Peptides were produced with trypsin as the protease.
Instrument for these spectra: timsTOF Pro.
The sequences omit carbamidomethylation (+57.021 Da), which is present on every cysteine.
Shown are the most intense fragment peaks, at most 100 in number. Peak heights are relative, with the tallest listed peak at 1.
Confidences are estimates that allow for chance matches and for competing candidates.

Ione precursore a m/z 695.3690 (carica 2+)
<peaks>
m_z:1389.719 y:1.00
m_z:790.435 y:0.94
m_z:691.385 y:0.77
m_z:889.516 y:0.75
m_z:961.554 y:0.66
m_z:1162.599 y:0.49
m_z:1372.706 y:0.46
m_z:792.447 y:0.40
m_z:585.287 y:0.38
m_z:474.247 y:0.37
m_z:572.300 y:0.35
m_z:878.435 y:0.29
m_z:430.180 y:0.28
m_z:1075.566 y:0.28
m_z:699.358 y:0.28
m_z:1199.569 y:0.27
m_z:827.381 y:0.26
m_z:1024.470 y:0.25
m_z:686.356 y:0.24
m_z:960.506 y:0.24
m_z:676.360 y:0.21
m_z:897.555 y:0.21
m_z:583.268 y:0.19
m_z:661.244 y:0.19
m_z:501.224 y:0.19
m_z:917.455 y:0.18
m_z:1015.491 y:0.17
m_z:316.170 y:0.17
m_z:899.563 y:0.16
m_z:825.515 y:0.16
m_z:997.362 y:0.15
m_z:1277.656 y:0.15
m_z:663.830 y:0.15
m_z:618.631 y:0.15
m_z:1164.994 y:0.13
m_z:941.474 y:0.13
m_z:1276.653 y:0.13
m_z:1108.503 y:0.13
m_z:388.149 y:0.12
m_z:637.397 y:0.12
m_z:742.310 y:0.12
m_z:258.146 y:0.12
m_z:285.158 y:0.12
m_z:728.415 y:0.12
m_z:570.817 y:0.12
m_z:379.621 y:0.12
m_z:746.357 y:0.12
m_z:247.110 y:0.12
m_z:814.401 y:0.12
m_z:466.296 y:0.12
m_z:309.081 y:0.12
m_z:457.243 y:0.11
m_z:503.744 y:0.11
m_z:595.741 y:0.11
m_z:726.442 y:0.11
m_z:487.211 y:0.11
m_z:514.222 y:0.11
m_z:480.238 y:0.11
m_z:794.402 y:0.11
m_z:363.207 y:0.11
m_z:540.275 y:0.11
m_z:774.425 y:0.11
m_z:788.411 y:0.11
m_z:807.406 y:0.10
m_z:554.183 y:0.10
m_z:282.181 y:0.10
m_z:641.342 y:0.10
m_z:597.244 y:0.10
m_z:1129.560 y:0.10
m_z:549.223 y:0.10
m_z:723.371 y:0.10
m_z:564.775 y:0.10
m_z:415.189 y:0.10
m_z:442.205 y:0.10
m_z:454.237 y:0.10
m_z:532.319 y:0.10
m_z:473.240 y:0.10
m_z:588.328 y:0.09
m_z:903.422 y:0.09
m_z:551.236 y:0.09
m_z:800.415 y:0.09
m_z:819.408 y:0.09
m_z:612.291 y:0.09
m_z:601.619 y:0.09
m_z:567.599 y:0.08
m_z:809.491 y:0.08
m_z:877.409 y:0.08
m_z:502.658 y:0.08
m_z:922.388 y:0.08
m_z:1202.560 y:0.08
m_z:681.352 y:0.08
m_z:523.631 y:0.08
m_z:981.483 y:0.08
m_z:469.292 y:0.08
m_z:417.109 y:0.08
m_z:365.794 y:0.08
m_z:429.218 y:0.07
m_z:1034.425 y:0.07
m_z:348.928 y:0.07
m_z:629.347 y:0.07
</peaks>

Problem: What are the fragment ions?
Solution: 691.385 is y6; 790.435 is y7 +V; 889.516 is y8 +V; 1075.566 is y10 +DA; 1162.599 is y11 +S; 1276.653 is y12 +N; 430.180 is b4; 501.224 is b5 +A; 699.358 is b7 +VV; 903.422 is b9 +GM(+15.99); 1129.560 is b11 +LL; 726.442 is y7-CH4SO; 583.268 is b6-NH3; 681.352 is b7-H2O; 686.356 is precursor-H2O++; 1389.719 is precursor; 1277.656 is y12 isotope

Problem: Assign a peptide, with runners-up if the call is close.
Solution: INSDAVVGM(+15.99)LLNK
Estimated probability: 0.99

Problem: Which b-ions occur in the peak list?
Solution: b4, b5, b7, b9 and b11.